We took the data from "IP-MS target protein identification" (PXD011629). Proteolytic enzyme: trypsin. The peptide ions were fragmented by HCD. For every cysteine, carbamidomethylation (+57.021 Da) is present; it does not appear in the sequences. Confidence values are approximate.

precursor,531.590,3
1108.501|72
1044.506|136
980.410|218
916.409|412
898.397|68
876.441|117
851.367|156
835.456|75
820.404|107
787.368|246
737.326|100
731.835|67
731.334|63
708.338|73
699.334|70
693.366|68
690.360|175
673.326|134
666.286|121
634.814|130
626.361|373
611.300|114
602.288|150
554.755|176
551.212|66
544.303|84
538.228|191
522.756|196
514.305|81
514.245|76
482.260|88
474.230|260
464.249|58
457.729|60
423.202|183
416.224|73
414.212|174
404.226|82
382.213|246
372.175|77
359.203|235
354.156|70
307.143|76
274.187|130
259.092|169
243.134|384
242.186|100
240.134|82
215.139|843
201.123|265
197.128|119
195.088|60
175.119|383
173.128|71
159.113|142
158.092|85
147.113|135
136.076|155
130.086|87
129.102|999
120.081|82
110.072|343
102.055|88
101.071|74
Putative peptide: LEEIKENAQDTM(ox)R
Est. probability: 0.99
Elemental formula: C64H109N19O26S | Calculated monoisotopic mass: 1591.7512 Da | Share of listed intensity explained: 49% | Protein match: Torsin-1A-interacting protein 2 (TOR1AIP2, Q8NFQ8) | Location: 196-208 | Organism: Homo sapiens
Interpreted peaks:
Q immonium 101.071
E immonium 102.055
y1-NH3 158.092
y1 175.119
a2 215.139
b2 243.134
y3-CH4SO 359.203
b3 372.175
y3 423.202
y4-CH4SO 474.230
y9-CH4SO(2+) 522.756
y4 538.228
y9(2+) 554.755
y10-H2O(2+) 602.288
y10(2+) 611.300
y5 666.286
y6-CH4SO 673.326
y12-H2O(2+) 731.334
y12-H2O(2+) isotope 731.835
y6 737.326
y7-CH4SO 787.368
y7 851.367
y8-CH4SO 916.409
y8 980.410
y9-CH4SO 1044.506
y9 1108.501